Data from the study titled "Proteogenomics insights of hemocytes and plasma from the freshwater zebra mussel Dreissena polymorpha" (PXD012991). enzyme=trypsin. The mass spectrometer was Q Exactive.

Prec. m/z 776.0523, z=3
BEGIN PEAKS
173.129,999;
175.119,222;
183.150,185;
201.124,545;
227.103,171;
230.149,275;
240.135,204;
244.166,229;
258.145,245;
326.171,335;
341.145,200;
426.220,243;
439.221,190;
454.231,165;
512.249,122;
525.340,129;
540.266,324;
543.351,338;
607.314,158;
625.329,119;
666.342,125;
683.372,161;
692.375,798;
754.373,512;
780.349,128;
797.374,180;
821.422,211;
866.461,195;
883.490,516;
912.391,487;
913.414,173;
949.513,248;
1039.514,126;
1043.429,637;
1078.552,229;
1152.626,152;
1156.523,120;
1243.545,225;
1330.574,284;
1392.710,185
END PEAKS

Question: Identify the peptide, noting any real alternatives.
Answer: TVTKIPENISSIMDQETYEK (99%)

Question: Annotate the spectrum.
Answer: 173.129 (a2), 201.124 (b2), 227.103 (int PE), 230.149 (int TK), 258.145 (y2-H2O), 341.145 (int PEN), 439.221 (y3), 454.231 (int IPEN), 525.340 (b5-H2O), 540.266 (y4), 543.351 (b5), 780.349 (y6-NH3), 797.374 (y6), 866.461 (b8-NH3), 883.490 (b8), 912.391 (y7), 1043.429 (y8), 1152.626 (b11-H2O), 1156.523 (y9), 1243.545 (y10), 1330.574 (y11)

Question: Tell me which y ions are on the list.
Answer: y3, y4, y6, y7, y8, y9, y10 and y11.

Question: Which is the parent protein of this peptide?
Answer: CAAX prenyl protease (DPMN_052559, A0A9D4CJW7), residues 34 to 53; it is shared, with other genes numbering 2.

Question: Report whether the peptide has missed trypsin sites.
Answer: Missed cleavage count: 1; located after K4.

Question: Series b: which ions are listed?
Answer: b2, b5 and b8.